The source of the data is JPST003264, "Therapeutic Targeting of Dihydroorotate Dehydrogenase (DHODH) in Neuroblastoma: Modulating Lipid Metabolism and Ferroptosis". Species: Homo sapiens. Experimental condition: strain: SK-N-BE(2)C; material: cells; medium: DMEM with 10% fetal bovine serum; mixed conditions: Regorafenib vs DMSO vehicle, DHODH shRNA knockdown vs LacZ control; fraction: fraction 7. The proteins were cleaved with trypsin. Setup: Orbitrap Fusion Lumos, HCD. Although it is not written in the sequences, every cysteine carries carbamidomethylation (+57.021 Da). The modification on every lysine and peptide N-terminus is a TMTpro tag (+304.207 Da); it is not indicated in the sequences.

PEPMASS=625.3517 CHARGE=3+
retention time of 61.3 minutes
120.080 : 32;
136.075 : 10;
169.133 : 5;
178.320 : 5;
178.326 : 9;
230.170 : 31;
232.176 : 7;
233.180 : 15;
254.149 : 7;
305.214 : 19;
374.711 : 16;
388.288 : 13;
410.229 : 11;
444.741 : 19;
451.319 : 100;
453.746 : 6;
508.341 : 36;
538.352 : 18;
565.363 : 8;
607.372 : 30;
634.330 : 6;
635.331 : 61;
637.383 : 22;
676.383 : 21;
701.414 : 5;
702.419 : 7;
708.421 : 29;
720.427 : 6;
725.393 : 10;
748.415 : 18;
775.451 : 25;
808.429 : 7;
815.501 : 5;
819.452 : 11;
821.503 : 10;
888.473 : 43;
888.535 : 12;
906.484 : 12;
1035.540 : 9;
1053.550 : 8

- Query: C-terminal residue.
  K, that is, lysine.

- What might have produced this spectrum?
    DSGAIASFLAEGK	0.99

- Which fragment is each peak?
    451.319 y1
  635.331 b4
  888.473 b7-H2O
  508.341 y2
  120.080 imm F
  708.421 y4
  637.383 y3
  305.214 intact tag
  748.415 b5
  906.484 b7
  819.452 b6
  821.503 y5
  1035.540 b8-H2O
  1053.550 b8
Looks chimeric with: ELEVLLM[Oxidation]CNK/3 at m/z 625.02, with y2 565.363, b3 676.383, y3 725.393, b4 775.451, b5 888.535